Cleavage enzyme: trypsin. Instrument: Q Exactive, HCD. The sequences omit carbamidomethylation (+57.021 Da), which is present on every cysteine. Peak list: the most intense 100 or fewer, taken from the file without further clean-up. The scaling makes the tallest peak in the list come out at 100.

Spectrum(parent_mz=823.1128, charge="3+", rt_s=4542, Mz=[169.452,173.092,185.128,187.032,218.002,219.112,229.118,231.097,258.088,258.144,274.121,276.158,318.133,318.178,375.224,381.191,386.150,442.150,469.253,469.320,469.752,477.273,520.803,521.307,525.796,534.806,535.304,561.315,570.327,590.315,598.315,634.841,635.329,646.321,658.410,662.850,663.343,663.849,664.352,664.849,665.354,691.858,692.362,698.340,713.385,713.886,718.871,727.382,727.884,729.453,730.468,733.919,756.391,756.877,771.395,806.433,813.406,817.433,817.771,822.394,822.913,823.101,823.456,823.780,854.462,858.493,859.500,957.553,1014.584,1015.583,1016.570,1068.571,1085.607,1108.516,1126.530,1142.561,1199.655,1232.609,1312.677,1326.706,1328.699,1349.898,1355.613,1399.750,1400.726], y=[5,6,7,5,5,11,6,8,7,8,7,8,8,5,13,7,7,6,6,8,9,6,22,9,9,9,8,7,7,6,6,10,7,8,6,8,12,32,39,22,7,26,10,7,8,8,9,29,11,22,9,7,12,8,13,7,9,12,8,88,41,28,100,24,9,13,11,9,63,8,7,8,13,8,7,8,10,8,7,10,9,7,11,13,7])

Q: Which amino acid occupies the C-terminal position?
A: K (lysine).

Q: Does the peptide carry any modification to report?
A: None to report.

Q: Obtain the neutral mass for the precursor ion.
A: Multiplying (m/z − 1.00728) by 3 gives a neutral mass of 2466.317 Da.

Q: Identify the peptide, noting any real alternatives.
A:
  ALRKPCQTIAENAGVEAALVVEK | secure

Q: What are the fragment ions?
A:
185.128 → b2
229.118 → internal VE
258.088 → internal PC
258.144 → y2-H2O
276.158 → y2
375.224 → y3
386.150 → internal PCQ
469.253 → b8-H2O(2+)
469.320 → b4
469.752 → b8-NH3(2+)
525.796 → b9-H2O(2+)
534.806 → b9(2+)
535.304 → b9(2+)+i
561.315 → b10-H2O(2+)
570.327 → b10(2+)
634.841 → b11(2+)
658.410 → y6
691.858 → b12(2+)
692.362 → b12(2+)+i
718.871 → b13-NH3(2+)
727.382 → b13(2+)
727.884 → b13(2+)+i
729.453 → y7
817.433 → parent-NH3(3+)
817.771 → parent-NH3(3+)+i
854.462 → b7
858.493 → y8
859.500 → y8+i
957.553 → y9
1014.584 → y10
1015.583 → y10+i
1085.607 → y11
1199.655 → y12
1328.699 → y13
1399.750 → y14

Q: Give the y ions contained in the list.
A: y2, y3, y6, y7, y8, y9, y10, y11, y12, y13 and y14.

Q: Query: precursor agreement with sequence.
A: Calculated m/z: 823.1161; error: -4.0 ppm.

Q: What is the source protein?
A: Heat shock protein 60 (NEMVEDRAFT_v1g178049, A7RHS7), residues 481 to 503.